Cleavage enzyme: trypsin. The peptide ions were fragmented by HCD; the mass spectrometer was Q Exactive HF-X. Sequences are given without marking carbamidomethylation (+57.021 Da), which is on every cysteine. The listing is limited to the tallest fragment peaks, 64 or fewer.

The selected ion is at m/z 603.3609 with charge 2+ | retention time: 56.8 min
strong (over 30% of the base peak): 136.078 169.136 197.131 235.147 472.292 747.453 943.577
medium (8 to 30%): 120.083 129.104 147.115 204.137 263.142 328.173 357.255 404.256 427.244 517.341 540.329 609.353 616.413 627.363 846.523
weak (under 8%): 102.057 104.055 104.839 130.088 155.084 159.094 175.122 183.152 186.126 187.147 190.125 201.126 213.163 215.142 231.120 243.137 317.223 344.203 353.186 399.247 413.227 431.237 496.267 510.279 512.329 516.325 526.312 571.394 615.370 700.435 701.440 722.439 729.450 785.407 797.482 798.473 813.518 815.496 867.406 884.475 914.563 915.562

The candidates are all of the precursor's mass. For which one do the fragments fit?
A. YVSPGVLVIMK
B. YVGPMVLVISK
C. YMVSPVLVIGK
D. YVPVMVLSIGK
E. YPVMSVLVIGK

Answer: D, YVPVMVLSIGK. Ion matches (b and y): 4 for A, 4 for B, 3 for C, 11 for D and 4 for E.

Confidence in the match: 99%
Fragment assignments:
y1	147.115
y2	204.137
y3	317.223
y4	404.256
y5	517.341
y6	616.413
y7	747.453
y8	846.523
y9	943.577
y9²⁺	472.292
b2	263.142
y1-H2O	129.104
y1-NH3	130.088
y2-H2O	186.126
y7-H2O	729.450
a2	235.147
internal VP-CO	169.136
internal VP	197.131
internal LS	201.126
internal VL	213.163
internal VM	231.120
internal PVM	328.173
internal MVL	344.203
internal VPVM	427.244
internal MVLS	431.237
internal PVMVL	540.329
internal PVMVLS	627.363
imm(M)	104.055
imm(Y)	136.078